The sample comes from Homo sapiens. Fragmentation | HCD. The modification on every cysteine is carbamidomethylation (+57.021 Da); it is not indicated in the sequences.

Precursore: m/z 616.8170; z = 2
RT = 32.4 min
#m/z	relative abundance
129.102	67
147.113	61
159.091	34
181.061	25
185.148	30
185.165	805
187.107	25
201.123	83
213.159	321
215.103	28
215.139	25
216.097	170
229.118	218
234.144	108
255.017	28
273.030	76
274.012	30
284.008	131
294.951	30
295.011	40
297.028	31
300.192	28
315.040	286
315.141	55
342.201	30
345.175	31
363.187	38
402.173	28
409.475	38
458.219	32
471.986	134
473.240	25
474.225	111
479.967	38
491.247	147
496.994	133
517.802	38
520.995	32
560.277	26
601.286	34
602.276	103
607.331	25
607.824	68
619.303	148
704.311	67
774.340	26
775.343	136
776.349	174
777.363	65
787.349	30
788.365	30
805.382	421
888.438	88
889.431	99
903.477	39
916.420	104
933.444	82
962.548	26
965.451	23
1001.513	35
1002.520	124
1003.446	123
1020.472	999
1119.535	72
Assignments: y1 +K 147.113 | y2 +S 234.144 | y3 +E 363.187 | y4 +Q 491.247 | y5 +Q 619.303 | y6 +W 805.382 | y7 +Q 933.444 | y8 +S 1020.472 | y9 +V 1119.535 | y9++ 560.277 | b2 +IV 213.159 | b3 +S 300.192 | y1-H2O 129.102 | y3-H2O 345.175 | y4-H2O 473.240 | y5-NH3 602.276 | y7-NH3 916.420 | y7-H2O++ 458.219 | y8-NH3 1003.446 | a2 185.165 | int. VS 187.107 | int. SQ 216.097 | imm W 159.091
Proposed sequence: IVSQWQQESK (99%)
PTMs: none | Chemical formula: C54H85N15O18 | Calculated mass: 1231.6197 Da | Explained intensity: 59% | Bond coverage: 9 of 9 | Protein match: Protein Smaug homolog 2 (SAMD4B, Q5PRF9) | Location: 67-76 | Protein's organism: Homo sapiens | Residues whose order the peaks leave open: none